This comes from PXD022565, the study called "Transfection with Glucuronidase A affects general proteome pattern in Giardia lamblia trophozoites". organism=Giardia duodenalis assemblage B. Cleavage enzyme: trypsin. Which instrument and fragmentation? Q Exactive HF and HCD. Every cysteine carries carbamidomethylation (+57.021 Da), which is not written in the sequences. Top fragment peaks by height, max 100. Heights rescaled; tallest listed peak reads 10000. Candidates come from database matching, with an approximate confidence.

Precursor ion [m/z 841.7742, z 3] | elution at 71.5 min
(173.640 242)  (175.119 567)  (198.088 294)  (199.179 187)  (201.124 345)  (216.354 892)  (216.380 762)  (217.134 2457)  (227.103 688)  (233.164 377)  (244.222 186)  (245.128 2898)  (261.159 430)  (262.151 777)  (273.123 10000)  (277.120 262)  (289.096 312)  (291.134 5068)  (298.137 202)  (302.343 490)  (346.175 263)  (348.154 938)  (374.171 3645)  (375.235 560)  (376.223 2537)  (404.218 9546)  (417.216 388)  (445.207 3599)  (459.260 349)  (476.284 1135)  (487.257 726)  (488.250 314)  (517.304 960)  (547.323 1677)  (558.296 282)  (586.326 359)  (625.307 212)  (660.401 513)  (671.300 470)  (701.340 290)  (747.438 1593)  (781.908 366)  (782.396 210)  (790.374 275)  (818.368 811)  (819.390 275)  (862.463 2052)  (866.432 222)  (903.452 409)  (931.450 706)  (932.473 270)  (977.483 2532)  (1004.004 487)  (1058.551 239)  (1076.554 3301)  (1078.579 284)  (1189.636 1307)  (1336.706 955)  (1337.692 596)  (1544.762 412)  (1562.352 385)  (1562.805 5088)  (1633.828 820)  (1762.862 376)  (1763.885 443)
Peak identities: y1 = 175.119 | y2 = 262.151 | y3 = 375.235 | y4 = 476.284 | y5 = 547.323 | y6 = 660.401 | y7 = 747.438 | y8 = 862.463 | y9 = 977.483 | y10 = 1076.554 | y11 = 1189.636 | y12 = 1336.706 | y14 = 1562.805 | y14^2 = 781.908 | y15 = 1633.828 | y16 = 1762.862 | y18^2 = 1004.004 | b2 = 291.134 | b3 = 404.218 | b4 = 517.304 | b9 = 1058.551 | y2-NH3 = 245.128 | y4-NH3 = 459.260 | y11-H2O^2 = 586.326 | b2-H2O = 273.123 | a3 = 376.223 | int. SI = 201.124 | int. PE = 227.103 | int. FL-CO = 233.164 | int. FL = 261.159 | int. FE = 277.120 | int. EAP = 298.137 | int. FEA = 348.154 | int. PFE = 374.171 | int. PFEA = 445.207 | int. IPFE = 487.257 | int. PFEAPE = 671.300
Interpretation: [Acetyl]-TFLIPFEAPEFIVDDSIATISR 99%
Mods: acetylation on the N-terminus | Formula: C118H179N25O36 | Precursor error: +2.5 ppm | Intensity explained: 84% | Order taken from the database: T1-F2, P5-F6